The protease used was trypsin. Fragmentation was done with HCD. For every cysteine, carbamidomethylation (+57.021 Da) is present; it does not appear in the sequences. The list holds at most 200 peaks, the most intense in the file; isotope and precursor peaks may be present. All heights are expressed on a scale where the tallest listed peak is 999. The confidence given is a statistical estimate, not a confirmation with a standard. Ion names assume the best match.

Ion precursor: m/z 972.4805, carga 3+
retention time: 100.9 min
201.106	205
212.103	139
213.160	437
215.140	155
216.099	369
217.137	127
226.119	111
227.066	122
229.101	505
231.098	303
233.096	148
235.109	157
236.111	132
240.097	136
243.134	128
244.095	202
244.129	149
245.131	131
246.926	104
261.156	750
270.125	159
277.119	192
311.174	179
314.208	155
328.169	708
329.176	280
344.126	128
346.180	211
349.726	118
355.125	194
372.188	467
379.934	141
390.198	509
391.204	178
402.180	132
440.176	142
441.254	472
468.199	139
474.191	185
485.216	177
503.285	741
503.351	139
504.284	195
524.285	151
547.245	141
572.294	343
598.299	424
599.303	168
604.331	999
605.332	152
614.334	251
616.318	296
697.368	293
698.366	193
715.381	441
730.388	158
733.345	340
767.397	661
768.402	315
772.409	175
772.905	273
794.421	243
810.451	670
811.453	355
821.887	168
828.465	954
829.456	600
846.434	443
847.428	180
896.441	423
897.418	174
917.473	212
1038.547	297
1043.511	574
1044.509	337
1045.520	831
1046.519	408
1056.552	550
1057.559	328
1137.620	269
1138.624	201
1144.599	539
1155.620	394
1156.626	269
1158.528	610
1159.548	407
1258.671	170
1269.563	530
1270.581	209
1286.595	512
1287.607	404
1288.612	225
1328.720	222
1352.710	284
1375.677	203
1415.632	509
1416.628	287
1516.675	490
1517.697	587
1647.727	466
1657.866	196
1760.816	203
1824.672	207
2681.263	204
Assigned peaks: 261.156 (y2 +NK); 390.198 (y3 +E); 503.285 (y4 +L); 604.331 (y5 +T); 767.397 (y6 +Y); 896.441 (y7 +E); 1043.511 (y8 +F); 1158.528 (y9 +D); 1286.595 (y10 +Q); 1415.632 (y11 +E); 1516.675 (y12 +T); 1647.727 (y13 +M); 1760.816 (y14 +L); 213.160 (b2 +VL); 614.334 (b5 +SQW); 715.381 (b6 +T); 828.465 (b7 +L); 1056.552 (b9 +PM); 1155.620 (b10 +V); 244.129 (y2-NH3); 372.188 (y3-H2O); 1269.563 (y10-NH3); 697.368 (b6-H2O); 810.451 (b7-H2O); 1038.547 (b9-H2O); 1137.620 (b10-H2O); 201.106 (internal PM-CO); 215.140 (internal TL); 216.099 (internal SQ); 217.137 (internal LM-CO); 229.101 (internal PM); 231.098 (internal TE); 233.096 (internal MT); 243.134 (internal LE); 244.095 (internal QD); 245.131 (internal LM); 277.119 (internal FE); 328.169 (internal PMV); 346.180 (internal LMT); 402.180 (internal SQW); 441.254 (internal LPMV); 572.294 (internal PMVLM); 391.204 (y3 13C); 504.284 (y4 13C); 605.332 (y5 13C); 698.366 (b6-H2O 13C); 768.402 (y6 13C); 811.453 (b7-H2O 13C); 1044.509 (y8 13C); 1057.559 (b9 13C); 1138.624 (b10-H2O 13C); 1156.626 (b10 13C); 1287.607 (y10 13C); 1288.612 (y10 13C2); 1416.628 (y11 13C)
Best hit: VLSQWTLPMVLMTEQDFEYTLENK (prob. 0.99)
Mods: none
Matched intensity: 64%
Precursor neutral mass: 2914.420 Da
Residues the ladder does not order: V1-L2, S3-W5, P8-M9, N23-K24